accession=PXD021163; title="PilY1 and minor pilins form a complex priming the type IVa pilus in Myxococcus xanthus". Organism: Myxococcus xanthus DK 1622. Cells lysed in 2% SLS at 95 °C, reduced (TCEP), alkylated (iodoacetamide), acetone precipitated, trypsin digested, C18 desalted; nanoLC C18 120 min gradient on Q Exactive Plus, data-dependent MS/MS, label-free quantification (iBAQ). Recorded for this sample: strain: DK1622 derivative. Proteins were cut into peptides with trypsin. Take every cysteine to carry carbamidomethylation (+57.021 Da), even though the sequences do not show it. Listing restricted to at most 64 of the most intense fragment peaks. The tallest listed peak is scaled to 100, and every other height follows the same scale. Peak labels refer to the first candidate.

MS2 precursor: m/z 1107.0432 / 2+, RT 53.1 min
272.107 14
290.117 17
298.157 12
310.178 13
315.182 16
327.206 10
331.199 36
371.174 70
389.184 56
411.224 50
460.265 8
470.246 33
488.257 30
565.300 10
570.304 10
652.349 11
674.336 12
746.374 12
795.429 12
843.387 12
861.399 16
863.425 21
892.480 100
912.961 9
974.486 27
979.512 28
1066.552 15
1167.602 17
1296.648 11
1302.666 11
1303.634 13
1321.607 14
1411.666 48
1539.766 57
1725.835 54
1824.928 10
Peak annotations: b3-H2O 272.107, b3 290.117, y2 310.178, int(WK) 315.182, b4-H2O 371.174, b4 389.184, y3 411.224, a5 460.265, b5-H2O 470.246, b5 488.257, b6 674.336, y7 795.429, b16-H2O(2+) 843.387, y15(2+) 863.425, y8 892.480, y16(2+) 912.961, y9 979.512, y10 1066.552, y11 1167.602, y12 1296.648, b12 1321.607, y13 1411.666, y14 1539.766, y15 1725.835, y16 1824.928
Top candidate: GMTVVWKDETSSPPTSVTYK 99%
Error: -0.2 ppm
Intensity explained: 81%
Bonds covered: 13 of 19
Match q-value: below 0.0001
Protein match: DNA topoisomerase (ATP-hydrolyzing) (MXAN_2483, Q1D9H0)
Position in protein: 203-222
Taxon: Myxococcus xanthus
Neutral mass: 2212.072 Da